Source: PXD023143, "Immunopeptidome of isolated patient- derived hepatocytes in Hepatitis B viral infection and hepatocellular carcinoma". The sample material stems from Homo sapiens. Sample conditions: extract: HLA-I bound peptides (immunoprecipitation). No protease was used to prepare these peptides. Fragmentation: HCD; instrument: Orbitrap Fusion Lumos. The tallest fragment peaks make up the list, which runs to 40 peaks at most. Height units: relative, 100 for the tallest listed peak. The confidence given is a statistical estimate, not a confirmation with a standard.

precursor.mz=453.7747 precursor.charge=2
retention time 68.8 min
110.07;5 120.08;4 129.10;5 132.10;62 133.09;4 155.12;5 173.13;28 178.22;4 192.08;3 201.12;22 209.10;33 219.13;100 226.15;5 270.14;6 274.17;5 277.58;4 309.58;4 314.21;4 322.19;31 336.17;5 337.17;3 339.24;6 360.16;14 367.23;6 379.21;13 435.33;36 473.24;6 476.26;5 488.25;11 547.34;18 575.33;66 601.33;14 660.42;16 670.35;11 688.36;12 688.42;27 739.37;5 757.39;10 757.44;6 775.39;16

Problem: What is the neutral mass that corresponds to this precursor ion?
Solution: The m/z less the proton mass (1.00728), all multiplied by 2, is 905.535 Da.

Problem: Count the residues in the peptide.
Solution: Number of residues: 9.

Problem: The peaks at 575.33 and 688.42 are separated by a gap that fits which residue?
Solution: The gap equals 113.09 and corresponds to leucine or isoleucine (L/I), which has a residue mass of 113.08.

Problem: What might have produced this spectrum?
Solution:
1) AHIGPVLSL: 99%

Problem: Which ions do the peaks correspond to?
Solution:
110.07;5[immonium H] 120.08;4[?] 129.10;5[?] 132.10;62[y_1] 133.09;4[?] 155.12;5[?] 173.13;28[?] 178.22;4[?] 192.08;3[?] 201.12;22[y_2-H2O] 209.10;33[b_2] 219.13;100[y_2] 226.15;5[?] 270.14;6[?] 274.17;5[?] 277.58;4[?] 309.58;4[?] 314.21;4[y_3-H2O] 322.19;31[b_3] 336.17;5[?] 337.17;3[?] 339.24;6[?] 360.16;14[?] 367.23;6[IGPV internal] 379.21;13[b_4] 435.33;36[?] 473.24;6[?] 476.26;5[b_5] 488.25;11[?] 547.34;18[a_6] 575.33;66[b_6] 601.33;14[?] 660.42;16[a_7] 670.35;11[?] 688.36;12[?] 688.42;27[b_7] 739.37;5[?] 757.39;10[?] 757.44;6[b_8-H2O] 775.39;16[?]